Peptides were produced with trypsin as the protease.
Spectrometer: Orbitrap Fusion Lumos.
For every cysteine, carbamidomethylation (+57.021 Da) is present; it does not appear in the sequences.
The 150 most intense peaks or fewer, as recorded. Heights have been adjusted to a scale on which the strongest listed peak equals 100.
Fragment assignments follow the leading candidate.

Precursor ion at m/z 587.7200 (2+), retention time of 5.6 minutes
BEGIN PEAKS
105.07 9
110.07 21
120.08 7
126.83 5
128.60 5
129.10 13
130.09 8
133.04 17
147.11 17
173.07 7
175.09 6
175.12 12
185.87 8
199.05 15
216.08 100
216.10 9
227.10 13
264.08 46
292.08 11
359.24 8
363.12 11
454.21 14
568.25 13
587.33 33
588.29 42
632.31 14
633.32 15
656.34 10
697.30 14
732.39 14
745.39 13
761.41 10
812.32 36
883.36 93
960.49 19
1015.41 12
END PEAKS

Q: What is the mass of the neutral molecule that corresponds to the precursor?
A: 1173.425 Da, which is the difference m/z − 1.00728 multiplied by 2.

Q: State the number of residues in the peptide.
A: Length: 9 residues.

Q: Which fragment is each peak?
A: y7 = 883.36, a2 = 264.08, y6 = 812.32, a1 = 133.04, y1 = 147.11, y3 = 454.21, y5 = 697.30, y1-H2O = 129.10, y4 = 568.25, b2 = 292.08, b3 = 363.12, y1-NH3 = 130.09, immonium F = 120.08

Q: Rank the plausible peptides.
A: CMADENCFK - 99%

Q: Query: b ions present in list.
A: b2 and b3.